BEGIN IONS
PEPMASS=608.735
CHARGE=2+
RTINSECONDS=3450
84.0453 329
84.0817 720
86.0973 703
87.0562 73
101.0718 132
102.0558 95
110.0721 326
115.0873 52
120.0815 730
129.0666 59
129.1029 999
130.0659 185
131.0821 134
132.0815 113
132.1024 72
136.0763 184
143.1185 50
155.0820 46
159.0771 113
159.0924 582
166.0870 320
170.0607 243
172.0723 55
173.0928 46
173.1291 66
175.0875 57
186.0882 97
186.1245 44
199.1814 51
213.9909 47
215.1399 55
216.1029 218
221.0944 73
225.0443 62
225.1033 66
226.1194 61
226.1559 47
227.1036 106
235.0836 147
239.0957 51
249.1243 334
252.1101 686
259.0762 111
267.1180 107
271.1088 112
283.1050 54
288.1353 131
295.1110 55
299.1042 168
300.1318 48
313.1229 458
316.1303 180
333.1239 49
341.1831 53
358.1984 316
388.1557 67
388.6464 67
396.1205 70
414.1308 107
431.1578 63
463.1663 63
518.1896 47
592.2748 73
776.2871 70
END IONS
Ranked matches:
1) WEDSSNGQM[+15.9949]F	99%
Calculated mass: 1215.4503 Da
Share of listed intensity explained: 33%
Backbone bonds with an ion: 6 of 9
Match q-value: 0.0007
Organism: Homo sapiens
Measured neutral mass: 1215.455 Da
Fragment annotation:
- Imm-F, 120.0815
- Imm-W, 159.0924
- y2, 313.1229
- y2-CH4SO, 249.1243
- Imm-E-H2O, 84.0453
- y1, 166.0870
- b2, 316.1303
- Imm-Q, 101.0718
- a2, 288.1353
- Imm-E, 102.0558
- Imm-N, 87.0562
- b7, 776.2871
- b3, 431.1578
- y2-H2O, 295.1110
- internal GQM[+15.9949], 333.1239
- internal NGQ, 300.1318
- b4, 518.1896

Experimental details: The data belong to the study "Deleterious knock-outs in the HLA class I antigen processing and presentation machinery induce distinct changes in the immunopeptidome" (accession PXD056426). Sample source (organism): Homo sapiens. HLA-I complexes immunoprecipitated with cross-linked W6/32 antibody from 10^8 cells, C18 desalting, iRT spike-in; Easy-nLC 1200 with 450 mm C18 column, 120 min gradient, Q Exactive HF-X, DDA Top20 and DIA. Experimental condition: strain: HAP1; material: cultured cells; extract: HLA class I immunopeptides (W6/32 immunoprecipitation). The analysis was done without digesting the sample with a protease. The peptide ions were fragmented by HCD.